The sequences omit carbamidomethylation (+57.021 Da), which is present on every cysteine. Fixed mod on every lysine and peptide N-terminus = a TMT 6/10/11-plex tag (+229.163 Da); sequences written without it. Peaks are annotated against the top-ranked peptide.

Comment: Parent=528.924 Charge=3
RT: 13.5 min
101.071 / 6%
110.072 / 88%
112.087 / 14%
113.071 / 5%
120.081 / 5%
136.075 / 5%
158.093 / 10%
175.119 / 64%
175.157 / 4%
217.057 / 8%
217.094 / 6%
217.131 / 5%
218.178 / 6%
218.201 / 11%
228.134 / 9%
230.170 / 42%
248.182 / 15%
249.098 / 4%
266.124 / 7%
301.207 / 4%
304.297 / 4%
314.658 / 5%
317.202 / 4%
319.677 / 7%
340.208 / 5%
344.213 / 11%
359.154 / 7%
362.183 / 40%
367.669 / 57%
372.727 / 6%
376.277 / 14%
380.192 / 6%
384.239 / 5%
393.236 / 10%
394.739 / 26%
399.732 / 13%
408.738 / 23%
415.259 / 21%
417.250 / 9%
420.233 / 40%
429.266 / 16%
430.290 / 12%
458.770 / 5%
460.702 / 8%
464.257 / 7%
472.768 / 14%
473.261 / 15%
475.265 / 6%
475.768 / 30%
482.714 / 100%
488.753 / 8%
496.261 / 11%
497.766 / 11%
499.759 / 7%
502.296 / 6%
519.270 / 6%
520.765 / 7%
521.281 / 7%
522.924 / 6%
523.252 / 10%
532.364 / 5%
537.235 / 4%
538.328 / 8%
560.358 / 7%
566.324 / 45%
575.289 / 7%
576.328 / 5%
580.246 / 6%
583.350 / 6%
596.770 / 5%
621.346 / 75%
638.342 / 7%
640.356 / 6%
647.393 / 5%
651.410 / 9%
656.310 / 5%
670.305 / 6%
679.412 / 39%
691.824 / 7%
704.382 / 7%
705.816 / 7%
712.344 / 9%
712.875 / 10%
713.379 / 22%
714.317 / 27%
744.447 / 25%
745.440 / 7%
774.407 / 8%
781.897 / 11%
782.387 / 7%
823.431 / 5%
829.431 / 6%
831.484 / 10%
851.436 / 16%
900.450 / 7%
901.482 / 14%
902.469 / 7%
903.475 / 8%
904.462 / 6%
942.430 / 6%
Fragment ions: 101.07 -> immonium Q; 110.07 -> immonium H; 112.09 -> immonium R-NH3; 136.08 -> immonium Y; 158.09 -> y1-NH3; 175.12 -> y1; 230.17 -> cleaved tag; 393.24 -> b1; 482.71 -> y9^2+; 522.92 -> p-H2O^3+; 523.25 -> p-NH3^3+; 575.29 -> y6; 596.77 -> y11^2+; 621.35 -> b3; 670.31 -> b10^2+; 704.38 -> b4-H2O; 712.34 -> y7
Putative IDs:
* YIDTEHGGSQAR with a sodium ion in place of a proton (+21.982 Da) (unlocalised) (probable, 90%)

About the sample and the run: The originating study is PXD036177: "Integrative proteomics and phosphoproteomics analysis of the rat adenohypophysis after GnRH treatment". Sample organism: Rattus norvegicus. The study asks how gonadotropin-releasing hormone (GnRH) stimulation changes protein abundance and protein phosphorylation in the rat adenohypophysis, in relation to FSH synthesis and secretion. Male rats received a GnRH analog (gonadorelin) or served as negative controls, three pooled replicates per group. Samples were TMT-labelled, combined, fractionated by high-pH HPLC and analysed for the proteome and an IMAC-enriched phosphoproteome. Sample details: material: adenohypophysis; multiplexed conditions: negative control and GnRH (gonadorelin) treated. Proteins were proteolysed with trypsin. Setup: Q Exactive HF, HCD.